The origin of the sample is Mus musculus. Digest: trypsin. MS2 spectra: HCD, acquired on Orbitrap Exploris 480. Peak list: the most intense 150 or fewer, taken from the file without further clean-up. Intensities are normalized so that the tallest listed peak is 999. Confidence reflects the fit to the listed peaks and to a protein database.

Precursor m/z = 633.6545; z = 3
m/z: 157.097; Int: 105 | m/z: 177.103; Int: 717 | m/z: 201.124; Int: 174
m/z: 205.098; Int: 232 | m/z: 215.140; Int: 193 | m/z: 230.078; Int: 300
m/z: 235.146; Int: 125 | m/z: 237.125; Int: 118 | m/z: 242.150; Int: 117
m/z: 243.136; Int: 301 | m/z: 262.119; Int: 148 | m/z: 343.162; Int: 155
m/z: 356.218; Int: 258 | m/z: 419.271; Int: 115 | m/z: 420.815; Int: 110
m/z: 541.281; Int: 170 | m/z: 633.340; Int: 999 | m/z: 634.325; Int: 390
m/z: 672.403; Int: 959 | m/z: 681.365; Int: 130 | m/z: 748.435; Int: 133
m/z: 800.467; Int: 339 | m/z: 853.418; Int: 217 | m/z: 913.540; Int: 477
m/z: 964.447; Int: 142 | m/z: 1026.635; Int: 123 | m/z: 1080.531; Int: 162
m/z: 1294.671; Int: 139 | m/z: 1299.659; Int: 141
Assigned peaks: 419.271 = y4, 681.365 = y6 +FD, 853.418 = y8 +GD, 1080.531 = y10 +VQ, 1294.671 = y12 +TL, 230.078 = b2 +ND, 343.162 = b3 +I, 964.447 = y9-NH3
Plausible peptides:
* NDIYVTLVQGDFDKGSK (prob. 90%)
Modifications: none | Formula: C84H131N21O29 | Theoretical neutral mass: 1897.9422 Da | Precursor error: -0.3 ppm | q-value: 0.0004 | Taxon: Mus musculus